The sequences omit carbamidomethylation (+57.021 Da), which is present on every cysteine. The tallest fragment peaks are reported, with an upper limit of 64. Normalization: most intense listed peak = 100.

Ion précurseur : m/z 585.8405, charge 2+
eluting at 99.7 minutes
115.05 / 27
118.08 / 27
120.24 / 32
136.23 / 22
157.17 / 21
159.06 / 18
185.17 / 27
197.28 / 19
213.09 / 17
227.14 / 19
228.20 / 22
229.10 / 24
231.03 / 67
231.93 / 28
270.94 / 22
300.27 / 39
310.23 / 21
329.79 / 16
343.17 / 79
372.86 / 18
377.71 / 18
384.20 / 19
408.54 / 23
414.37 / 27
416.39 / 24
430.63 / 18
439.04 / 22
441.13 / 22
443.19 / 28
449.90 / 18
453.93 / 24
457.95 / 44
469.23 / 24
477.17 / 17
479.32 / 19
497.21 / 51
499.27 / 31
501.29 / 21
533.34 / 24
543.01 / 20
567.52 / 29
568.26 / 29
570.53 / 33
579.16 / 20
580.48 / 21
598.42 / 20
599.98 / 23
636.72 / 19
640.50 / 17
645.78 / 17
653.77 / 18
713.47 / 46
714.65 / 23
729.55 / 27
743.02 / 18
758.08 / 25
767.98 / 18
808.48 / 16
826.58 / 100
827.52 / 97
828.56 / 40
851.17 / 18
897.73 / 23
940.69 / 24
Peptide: (carb)-ALDVDKAALLV
Estimated probability: 0.85
Formula: C52H91N13O17
Calculated monoisotopic mass: 1169.6656 Da
Explained intensity: 16%
Matched peaks:
y1: 118.08
y2: 231.03
y7: 729.55
y8: 828.56
b1: 115.05
b2: 228.20
b3: 343.17

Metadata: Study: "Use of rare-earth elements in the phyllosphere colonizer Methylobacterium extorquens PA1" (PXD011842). organism=Methylorubrum extorquens PA1. Experimental condition: strain: PA1; material: bacterial cells. The peptides come from proteins digested with trypsin. The measurements used Orbitrap Fusion as the mass spectrometer and HCD for fragmentation. Fragment m/z values are accurate only to about 0.5.